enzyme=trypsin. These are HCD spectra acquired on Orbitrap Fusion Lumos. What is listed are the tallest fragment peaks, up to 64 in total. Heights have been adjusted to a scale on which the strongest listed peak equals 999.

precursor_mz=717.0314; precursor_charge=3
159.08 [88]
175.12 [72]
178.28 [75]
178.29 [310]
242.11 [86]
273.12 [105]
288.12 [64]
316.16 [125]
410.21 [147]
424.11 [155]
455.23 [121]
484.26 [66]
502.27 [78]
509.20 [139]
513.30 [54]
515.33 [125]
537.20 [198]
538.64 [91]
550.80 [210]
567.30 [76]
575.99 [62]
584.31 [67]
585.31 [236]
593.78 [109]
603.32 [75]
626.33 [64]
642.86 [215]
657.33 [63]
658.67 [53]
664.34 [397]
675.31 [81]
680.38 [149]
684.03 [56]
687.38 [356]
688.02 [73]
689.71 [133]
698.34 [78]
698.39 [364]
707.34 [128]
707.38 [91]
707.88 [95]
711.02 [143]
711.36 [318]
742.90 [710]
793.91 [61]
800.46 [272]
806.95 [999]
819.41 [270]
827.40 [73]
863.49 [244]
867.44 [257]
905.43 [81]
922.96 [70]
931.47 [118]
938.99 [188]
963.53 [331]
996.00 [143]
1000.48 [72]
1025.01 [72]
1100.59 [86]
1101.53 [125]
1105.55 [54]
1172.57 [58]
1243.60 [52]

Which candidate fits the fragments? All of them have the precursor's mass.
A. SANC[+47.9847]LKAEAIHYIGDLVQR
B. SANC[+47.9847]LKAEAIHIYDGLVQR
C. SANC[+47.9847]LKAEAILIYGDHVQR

Answer: A
Matched ions (b and y): 20 for A, 18 for B and 15 for C.

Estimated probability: 90%
Fragment assignments: y14++ at 806.95, y13++ at 742.90, y17+++ at 664.34, y6 at 687.38, y8 at 963.53, p-NH3+++ at 711.36, y7 at 800.46, y15++ at 863.49, y11++ at 642.86, y9++ at 550.80, b5 at 537.20, y16++ at 938.99, b4 at 424.11, p-H2O+++ at 711.02, y17++ at 996.00, a5 at 509.20, y4 at 515.33, b11++ at 593.78, b3 at 273.12, y12++ isotope at 707.88, y12++ at 707.38, b2 at 159.08, y9 at 1100.59, b12++ at 675.31, y18+++ at 688.02, y1 at 175.12, y16+++ at 626.33